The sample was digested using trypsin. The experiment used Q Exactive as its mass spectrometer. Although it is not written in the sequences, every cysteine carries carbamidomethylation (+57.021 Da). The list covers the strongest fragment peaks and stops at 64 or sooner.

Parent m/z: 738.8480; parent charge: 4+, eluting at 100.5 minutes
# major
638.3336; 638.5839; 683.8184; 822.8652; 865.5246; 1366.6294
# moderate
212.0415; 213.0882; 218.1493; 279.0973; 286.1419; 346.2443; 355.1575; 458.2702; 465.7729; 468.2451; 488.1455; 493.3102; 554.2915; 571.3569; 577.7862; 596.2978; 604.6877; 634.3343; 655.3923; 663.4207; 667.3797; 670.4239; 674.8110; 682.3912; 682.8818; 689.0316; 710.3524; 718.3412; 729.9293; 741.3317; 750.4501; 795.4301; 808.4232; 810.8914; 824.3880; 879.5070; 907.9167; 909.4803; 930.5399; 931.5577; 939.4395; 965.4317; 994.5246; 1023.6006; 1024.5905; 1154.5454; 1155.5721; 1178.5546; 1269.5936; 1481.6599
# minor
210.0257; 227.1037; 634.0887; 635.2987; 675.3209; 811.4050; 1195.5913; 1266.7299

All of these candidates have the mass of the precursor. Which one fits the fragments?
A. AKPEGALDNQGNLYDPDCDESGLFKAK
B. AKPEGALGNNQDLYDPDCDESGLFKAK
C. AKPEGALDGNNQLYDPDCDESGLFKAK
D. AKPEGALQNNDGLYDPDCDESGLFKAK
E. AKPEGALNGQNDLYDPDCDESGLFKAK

The answer is D. Matched b and y ions stand at 19 for A, 19 for B, 19 for C, 23 for D and 19 for E.

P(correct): 0.99
Peak labels: 213.0882 = internal-DP, 218.1493 = y2, 227.1037 = internal-PE, 279.0973 = internal-YD, 286.1419 = internal-DGL, 346.2443 = y3, 468.2451 = internal-PEGAL, 488.1455 = internal-DPDC, 493.3102 = y4, 554.2915 = b6, 577.7862 = y10++, 635.2987 = y11++, 663.4207 = y6, 667.3797 = b7, 674.8110 = y12-H2O++, 683.8184 = y12++, 741.3317 = y13++, 750.4501 = y7, 795.4301 = b8, 822.8652 = y14++, 879.5070 = y8, 907.9167 = y16++, 909.4803 = b9, 965.4317 = y17++, 994.5246 = y9, 1154.5454 = y10, 1178.5546 = b12-NH3, 1195.5913 = b12, 1269.5936 = y11, 1366.6294 = y12, 1481.6599 = y13